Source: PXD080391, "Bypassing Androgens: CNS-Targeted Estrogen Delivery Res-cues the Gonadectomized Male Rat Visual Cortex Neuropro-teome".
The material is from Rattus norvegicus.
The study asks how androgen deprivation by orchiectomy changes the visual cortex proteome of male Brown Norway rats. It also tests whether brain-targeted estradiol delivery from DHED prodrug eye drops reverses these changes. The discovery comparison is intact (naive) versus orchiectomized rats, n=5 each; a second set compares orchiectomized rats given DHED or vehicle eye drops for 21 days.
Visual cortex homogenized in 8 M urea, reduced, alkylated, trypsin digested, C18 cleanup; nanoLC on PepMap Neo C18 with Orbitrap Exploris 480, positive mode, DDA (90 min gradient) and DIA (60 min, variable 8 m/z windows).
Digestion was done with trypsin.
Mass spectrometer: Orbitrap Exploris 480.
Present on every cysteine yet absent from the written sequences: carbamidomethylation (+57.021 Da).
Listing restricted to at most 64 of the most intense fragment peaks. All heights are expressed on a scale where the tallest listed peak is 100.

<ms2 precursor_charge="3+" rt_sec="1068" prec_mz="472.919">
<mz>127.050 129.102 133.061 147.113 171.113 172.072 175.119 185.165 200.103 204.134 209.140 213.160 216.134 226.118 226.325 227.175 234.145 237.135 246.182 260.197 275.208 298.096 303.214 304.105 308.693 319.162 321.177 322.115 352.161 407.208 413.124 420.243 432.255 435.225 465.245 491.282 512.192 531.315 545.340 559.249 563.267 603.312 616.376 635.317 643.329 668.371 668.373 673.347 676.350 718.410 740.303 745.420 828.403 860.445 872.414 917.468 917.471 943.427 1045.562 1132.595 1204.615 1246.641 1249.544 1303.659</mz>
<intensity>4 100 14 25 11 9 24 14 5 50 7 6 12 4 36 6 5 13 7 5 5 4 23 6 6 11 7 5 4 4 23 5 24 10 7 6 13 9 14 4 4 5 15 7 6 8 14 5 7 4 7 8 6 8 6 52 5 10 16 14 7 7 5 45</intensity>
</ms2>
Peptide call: IGNSKGDEALEKR 0.99
Modifications: none
Elemental formula: C58H101N19O22
Intensity explained: 35%
Bond coverage: 12 of 12
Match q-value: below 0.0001
Order taken from the database: none
Peak identities:
171.113: b2
175.119: y1
303.214: y2
308.693: y5(2+)
432.255: y3
435.225: y12(3+)
545.340: y4
616.376: y5
643.329: y12-H2O(2+)
745.420: y6
860.445: y7
872.414: b9
917.468: y8
1045.562: y9
1132.595: y10
1246.641: y11
1303.659: y12
Apparently also in the isolation window: DCHVIDGK (2+), giving y1 147.113, y2 204.134, y3 319.162, b3 413.124, b4 512.192, y5 531.315, y6 668.373, b6 740.303, y7 828.403